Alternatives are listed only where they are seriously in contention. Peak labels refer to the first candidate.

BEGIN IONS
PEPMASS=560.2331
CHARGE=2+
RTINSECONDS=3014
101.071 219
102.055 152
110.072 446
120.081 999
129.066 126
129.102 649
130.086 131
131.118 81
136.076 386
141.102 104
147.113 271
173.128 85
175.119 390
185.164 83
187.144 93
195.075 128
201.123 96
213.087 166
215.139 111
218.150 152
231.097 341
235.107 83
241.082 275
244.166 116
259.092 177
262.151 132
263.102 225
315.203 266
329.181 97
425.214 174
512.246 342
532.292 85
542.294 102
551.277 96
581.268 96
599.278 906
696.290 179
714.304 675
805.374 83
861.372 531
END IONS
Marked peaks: 175.119 y1 +R | 262.151 y2 +S | 425.214 y3 +Y | 512.246 y4 +S | 599.278 y5 +S | 714.304 y6 +D | 861.372 y7 +F | 259.092 b2 +EE | 581.268 y5-H2O | 696.290 y6-H2O | 241.082 b2-H2O | 102.055 a1 | 231.097 a2 | 235.107 FD-CO internal | 263.102 FD internal | 120.081 F immonium | 136.076 Y immonium
Sequence: EEFDSSYSR (very strong, 99%)
Mods: none
Molecular formula: C47H66N12O20
Calculated monoisotopic mass: 1118.4516 Da
Backbone bonds with an ion: 7 of 8
Source protein: peptidylprolyl isomerase (DPMN_095461, A0A9D4L7M0)
Observed mass: 1118.452 Da
Order not shown by the fragments: none

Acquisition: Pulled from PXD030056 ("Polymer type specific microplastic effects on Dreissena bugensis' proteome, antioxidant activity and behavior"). The sample under study is from Dreissena rostriformis bugensis. Digested with trypsin. The mass spectrometer used for acquisition was Q Exactive HF-X.